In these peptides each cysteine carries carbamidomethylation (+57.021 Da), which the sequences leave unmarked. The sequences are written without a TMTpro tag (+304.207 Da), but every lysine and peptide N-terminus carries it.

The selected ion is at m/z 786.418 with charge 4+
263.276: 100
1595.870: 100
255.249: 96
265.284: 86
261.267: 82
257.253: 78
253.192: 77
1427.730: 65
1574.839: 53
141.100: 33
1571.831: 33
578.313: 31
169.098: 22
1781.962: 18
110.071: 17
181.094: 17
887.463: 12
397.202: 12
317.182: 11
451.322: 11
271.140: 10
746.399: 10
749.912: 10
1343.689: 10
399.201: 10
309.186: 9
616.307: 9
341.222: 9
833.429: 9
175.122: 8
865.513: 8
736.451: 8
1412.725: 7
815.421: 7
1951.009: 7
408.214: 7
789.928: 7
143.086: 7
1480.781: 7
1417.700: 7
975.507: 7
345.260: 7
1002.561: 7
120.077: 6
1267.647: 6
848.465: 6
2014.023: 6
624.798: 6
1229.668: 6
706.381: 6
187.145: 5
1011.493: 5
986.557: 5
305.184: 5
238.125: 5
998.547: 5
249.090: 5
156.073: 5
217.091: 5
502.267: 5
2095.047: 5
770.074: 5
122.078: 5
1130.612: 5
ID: GDTPASAAGDTLSVPAPTVQHEDAVK
ID confidence: confident
Mods: only the fixed ones; Formula: C123[13C]14H222N32[15N]4O47; Calculated mass: 3141.6439 Da; Backbone bonds with an ion: 13 of 25; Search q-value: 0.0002; From protein: MICOS complex subunit MIC60 (Immt, A0A9J7JX72); Location: 131-156; Neutral mass: 3141.643 Da
Peak labels: H immonium at 110.071, y1+ at 451.322, b3+ at 578.313, y4+ at 736.451, b5+ at 746.399, y11++ at 749.912, y12-NH3++ at 789.928, b6-H2O+ at 815.421, b6+ at 833.429, y5-NH3+ at 848.465, b8+ at 975.507, y16++ at 998.547, y6+ at 1002.561, y7+ at 1130.612, y8+ at 1229.668, b12-H2O+ at 1343.689, y11-H2O+ at 1480.781, prec++ at 1571.831, y12+ at 1595.870, y14+ at 1781.962

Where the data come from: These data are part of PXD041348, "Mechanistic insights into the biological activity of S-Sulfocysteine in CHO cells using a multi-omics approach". The sample under study is from Cricetulus griseus. The sample: run type: fraction series; strain: CHO-K1 GS; material: cells; extract: tryptic peptides, high pH reversed-phase fraction; fraction: fraction 2. Digestion of the proteins employed trypsin. The measurements were made on timsTOF Pro.